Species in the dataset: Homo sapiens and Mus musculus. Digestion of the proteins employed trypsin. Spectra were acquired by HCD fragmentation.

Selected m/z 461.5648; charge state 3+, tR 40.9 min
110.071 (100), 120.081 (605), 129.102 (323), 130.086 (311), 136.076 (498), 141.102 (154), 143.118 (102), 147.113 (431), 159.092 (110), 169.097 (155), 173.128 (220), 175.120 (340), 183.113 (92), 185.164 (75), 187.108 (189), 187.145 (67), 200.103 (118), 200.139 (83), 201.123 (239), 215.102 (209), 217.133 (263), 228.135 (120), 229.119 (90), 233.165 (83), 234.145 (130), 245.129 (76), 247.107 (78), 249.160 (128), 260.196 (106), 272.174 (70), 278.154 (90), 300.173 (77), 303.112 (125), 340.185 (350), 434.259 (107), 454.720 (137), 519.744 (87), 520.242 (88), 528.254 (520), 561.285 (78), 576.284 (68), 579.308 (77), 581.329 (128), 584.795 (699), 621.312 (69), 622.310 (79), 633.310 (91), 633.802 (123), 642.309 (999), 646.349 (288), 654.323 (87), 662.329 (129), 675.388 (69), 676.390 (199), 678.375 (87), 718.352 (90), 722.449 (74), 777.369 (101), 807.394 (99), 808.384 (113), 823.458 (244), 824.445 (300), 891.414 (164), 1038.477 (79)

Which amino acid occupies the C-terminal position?
R (arginine).

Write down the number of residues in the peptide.
Number of residues: 11.

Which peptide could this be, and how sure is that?
  VDLFNDSNRFR	firm

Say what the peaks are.
642.309 y10^2 | 584.795 y9^2 | 120.081 F immonium | 528.254 y8^2 | 340.185 y5^2 | 175.120 y1 | 201.123 int(DL-CO) | 215.102 b2 | 187.108 a2 | 891.414 y7-NH3 | 454.720 y7^2 | 633.802 y10-NH3^2 | 777.369 y6-NH3 | 633.310 y10-H2O^2 | 229.119 int(DL) | 520.242 y8-NH3^2 M+1 | 519.744 y8-NH3^2 | 1038.477 y8-NH3 | 576.284 y9-NH3^2

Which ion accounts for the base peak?
mz=642.309; ion=y10^2; description=the last 10 residues (DLFNDSNRFR), charge 2+

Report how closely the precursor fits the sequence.
Theoretical m/z = 461.5652, thus error = -0.9 ppm.